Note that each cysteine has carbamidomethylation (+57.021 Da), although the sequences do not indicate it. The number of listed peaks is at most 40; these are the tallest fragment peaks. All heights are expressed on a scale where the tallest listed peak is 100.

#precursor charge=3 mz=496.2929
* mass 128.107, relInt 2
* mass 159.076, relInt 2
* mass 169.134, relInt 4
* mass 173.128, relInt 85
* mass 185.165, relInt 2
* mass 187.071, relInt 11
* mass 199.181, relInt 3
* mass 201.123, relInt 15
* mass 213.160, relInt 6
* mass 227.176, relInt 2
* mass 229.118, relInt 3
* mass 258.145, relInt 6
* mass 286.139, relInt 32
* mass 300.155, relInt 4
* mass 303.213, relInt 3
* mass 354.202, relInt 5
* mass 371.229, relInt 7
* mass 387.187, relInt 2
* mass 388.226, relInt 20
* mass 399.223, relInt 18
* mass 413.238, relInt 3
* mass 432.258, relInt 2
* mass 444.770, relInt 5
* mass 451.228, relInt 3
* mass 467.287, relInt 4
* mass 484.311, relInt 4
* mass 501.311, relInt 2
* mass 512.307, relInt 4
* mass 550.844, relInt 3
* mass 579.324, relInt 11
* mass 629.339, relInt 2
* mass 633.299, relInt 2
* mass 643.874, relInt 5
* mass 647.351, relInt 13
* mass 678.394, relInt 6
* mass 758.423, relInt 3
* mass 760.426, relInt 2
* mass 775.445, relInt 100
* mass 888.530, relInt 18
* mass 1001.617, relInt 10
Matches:
#1 SLGEVLLPVFERK (confidence 99%)
Mods: none; Chemical formula: C69H115N17O19; Calculated mass: 1485.8555 Da; Precursor mass error: +0.9 ppm; Bonds covered: 10 of 12; Taxon: Homo sapiens; Residues whose order the peaks leave open: S1-L2, R12-K13
Peak annotations: 303.213 is y(2), 432.258 is y(3), 579.324 is y(4), 678.394 is y(5), 775.445 is y(6), 388.226 is y(6)(2+), 888.530 is y(7), 444.770 is y(7)(2+), 1001.617 is y(8), 501.311 is y(8)(2+), 550.844 is y(9)(2+), 643.874 is y(11)(2+), 201.123 is b(2), 258.145 is b(3), 387.187 is b(4), 758.423 is y(6)-17, 173.128 is a(2), 159.076 is internal-GE-28, 185.165 is internal-VL-28, 187.071 is internal-GE, 199.181 is internal-LL-28, 213.160 is internal-VL, 227.176 is internal-LL, 229.118 is internal-EV, 286.139 is internal-GEV, 300.155 is internal-LGE, 399.223 is internal-LGEV, 629.339 is internal-PVFER

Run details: Sample from Homo sapiens. For digestion, trypsin was used. The data were collected using HCD fragmentation.